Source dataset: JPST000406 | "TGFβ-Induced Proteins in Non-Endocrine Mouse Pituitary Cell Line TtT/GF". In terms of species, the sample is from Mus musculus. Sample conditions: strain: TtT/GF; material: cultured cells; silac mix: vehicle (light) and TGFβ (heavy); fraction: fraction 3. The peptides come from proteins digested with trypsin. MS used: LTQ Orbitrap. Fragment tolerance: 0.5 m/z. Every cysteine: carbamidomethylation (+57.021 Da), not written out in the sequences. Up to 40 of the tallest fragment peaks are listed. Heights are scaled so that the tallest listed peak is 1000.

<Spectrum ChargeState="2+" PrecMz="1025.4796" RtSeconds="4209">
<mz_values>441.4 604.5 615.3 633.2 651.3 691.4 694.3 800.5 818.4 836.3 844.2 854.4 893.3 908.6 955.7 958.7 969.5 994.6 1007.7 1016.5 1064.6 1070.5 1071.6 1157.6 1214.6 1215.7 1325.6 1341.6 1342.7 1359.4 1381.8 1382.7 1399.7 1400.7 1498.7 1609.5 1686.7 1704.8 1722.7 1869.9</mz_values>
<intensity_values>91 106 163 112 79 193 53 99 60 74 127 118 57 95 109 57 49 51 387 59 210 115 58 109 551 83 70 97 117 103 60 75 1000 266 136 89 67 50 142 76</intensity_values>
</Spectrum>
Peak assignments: y3 +IFR[Label:13C(6)] (441.4) | y4 +Y (604.5) | y5 +S (691.4) | y6 +Y (854.4) | y7 +T (955.7) | y8 +D (1070.5) | y9 +S (1157.6) | y10 +G (1214.6) | y11 +Q (1342.7) | y12 +G (1399.7) | y13 +V (1498.7) | y14++ +T (800.5) | y15 +S (1686.7) | y15++ (844.2) | y16++ +E (908.6) | b6 (651.3) | b8 +GQ (836.3) | b9 +G (893.3) | b13 (1359.4) | b15 +SY (1609.5) | b16 +I (1722.7) | b17 +F (1869.9) | y11-NH3 (1325.6) | y12-H2O (1381.8) | y12-NH3 (1382.7) | b6-H2O (633.2) | b8-H2O (818.4) | b13-H2O (1341.6) | b16-H2O (1704.8) | precursor-H2O++ (1016.5) | y8 isotope (1071.6) | y10 isotope (1215.7) | y12 isotope (1400.7)
Proposed peptide: SFESTVGQGSDTYSYIFR[Label:13C(6)]
Confidence in the match: secure
Not ruled out: -
Formula: C85[13C]6H130N22O32; Bonds covered: 16 of 17; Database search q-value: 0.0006; Measured neutral mass: 2048.945 Da